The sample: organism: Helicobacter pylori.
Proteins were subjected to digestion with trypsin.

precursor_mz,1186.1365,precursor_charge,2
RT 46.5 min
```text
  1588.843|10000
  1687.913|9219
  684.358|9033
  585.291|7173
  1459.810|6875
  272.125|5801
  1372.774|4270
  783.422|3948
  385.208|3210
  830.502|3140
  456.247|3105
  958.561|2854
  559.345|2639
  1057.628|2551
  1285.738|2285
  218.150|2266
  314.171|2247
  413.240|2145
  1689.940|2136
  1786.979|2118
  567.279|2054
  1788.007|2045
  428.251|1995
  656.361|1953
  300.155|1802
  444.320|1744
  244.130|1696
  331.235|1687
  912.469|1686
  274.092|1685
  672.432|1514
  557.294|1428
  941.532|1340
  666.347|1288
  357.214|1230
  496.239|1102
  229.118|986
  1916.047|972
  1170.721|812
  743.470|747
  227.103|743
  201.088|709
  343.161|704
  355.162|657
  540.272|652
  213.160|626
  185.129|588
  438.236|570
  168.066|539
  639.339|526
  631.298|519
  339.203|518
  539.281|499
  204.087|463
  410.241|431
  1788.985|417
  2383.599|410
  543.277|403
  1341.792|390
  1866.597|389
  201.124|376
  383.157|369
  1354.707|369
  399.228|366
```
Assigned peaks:
218.150 y2
331.235 y3
444.320 y4
559.345 y5
672.432 y6
743.470 y7
830.502 y8
958.561 y9
1057.628 y10
1170.721 y11
1285.738 y12
1372.774 y13
1459.810 y14
1588.843 y15
1687.913 y16
1786.979 y17
1916.047 y18
272.125 b3
385.208 b4
456.247 b5
585.291 b6
684.358 b7
783.422 b8
912.469 b9
201.124 y2-NH3
941.532 y9-NH3
438.236 b5-H2O
567.279 b6-H2O
666.347 b7-H2O
244.130 a3
357.214 a4
428.251 a5
557.294 a6
656.361 a7
185.129 int LA
201.088 int AE
213.160 int VL
229.118 int EV
300.155 int AEV
314.171 int LAE
399.228 int AEVV
413.240 int VLAE
Ranked matches: {"N(+0.98)GVLAEVVESSDLVQSAIDLIAK": 0.99}
Mods: deamidation on N1 | Molecular formula: C103H175N25O38 | Mass error: +2.3 ppm | Matched intensity: 88% | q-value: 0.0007 | Observed mass: 2370.258 Da | Order not shown by the fragments: N1-V3, A22-K23